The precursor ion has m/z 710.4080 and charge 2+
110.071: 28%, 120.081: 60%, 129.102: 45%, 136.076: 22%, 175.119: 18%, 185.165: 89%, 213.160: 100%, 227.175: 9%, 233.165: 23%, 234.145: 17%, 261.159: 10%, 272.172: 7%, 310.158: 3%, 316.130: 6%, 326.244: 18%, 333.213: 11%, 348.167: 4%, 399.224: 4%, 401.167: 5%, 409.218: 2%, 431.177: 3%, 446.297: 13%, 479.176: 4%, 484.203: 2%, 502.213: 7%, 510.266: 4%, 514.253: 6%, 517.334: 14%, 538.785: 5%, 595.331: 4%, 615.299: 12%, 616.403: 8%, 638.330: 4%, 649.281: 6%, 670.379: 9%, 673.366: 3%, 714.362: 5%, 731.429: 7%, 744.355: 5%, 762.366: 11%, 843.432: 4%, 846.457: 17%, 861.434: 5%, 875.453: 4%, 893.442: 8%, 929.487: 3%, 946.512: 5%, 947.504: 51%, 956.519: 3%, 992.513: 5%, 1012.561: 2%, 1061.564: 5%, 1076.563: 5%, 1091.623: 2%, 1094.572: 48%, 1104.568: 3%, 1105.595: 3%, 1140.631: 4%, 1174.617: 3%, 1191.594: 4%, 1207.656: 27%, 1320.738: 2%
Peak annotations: 234.145 y2 +SK; 333.213 y3 +V; 446.297 y4 +L; 517.334 y5 +A; 616.403 y6 +V; 731.429 y7 +D; 846.457 y8 +D; 947.504 y9 +T; 1094.572 y10 +F; 1207.656 y11 +L; 1320.738 y12 +L; 213.160 b2 +VL; 326.244 b3 +L; 129.102 y1-H2O; 929.487 y9-H2O; 1076.563 y10-H2O; 538.785 y10-H2O^2+; 595.331 y11-H2O^2+; 185.165 a2; 227.175 int. LL; 233.165 int. LF-CO; 261.159 int. LF; 399.224 int. DVAL; 401.167 int. DDVA; 431.177 int. TDDV; 479.176 int. FTDD; 120.081 Imm-F
Proposed peptide: VLLFTDDVALVSK
ID confidence: almost certain
Alternative assignments: n/a
PTMs: none | Theoretical neutral mass: 1418.8021 Da | Mass error: -0.4 ppm | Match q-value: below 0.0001 | Source protein: Intermembrane lipid transfer protein VPS13C (VPS13C, Q709C8) | Residues: 3061-3073 | Species: Homo sapiens | Order taken from the database: S12-K13

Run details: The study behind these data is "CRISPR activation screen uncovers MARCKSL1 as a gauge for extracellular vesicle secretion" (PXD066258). The origin of the sample is Homo sapiens. Digestion: trypsin. Fragmentation used: HCD.